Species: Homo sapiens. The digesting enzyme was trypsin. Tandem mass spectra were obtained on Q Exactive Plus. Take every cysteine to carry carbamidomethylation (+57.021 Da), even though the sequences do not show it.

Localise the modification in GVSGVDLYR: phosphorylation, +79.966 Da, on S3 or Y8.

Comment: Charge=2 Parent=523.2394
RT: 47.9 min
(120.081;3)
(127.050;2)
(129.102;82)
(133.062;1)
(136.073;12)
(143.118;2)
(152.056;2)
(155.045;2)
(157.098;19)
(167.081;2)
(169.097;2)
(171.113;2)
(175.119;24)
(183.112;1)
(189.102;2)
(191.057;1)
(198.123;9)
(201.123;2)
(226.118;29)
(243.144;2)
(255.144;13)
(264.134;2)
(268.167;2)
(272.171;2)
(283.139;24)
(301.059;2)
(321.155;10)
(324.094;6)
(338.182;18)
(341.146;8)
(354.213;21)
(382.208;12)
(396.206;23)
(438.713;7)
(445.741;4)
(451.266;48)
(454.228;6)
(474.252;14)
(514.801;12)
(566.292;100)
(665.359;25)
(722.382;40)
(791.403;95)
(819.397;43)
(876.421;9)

On the basis of y3 at 451.266, y4 at 566.292 and y6 at 722.382, the site that fits is S3, not Y8. The modification resides on S3; written in full, GVS[Phospho]GVDLYR.

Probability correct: 99%
Assigned peaks: {"129.10": "a2", "136.07": "Imm-Y", "157.10": "b2", "175.12": "y1", "226.12": "b3-H3PO4", "283.14": "b4-H3PO4", "321.16": "y2-NH3", "324.09": "b3", "338.18": "y2", "382.21": "b5-H3PO4", "396.21": "y7-H3PO4²⁺", "445.74": "y8-H3PO4²⁺", "451.27": "y3", "474.25": "p-H3PO4²⁺", "566.29": "y4", "665.36": "y5", "722.38": "y6", "791.40": "y7-H3PO4"}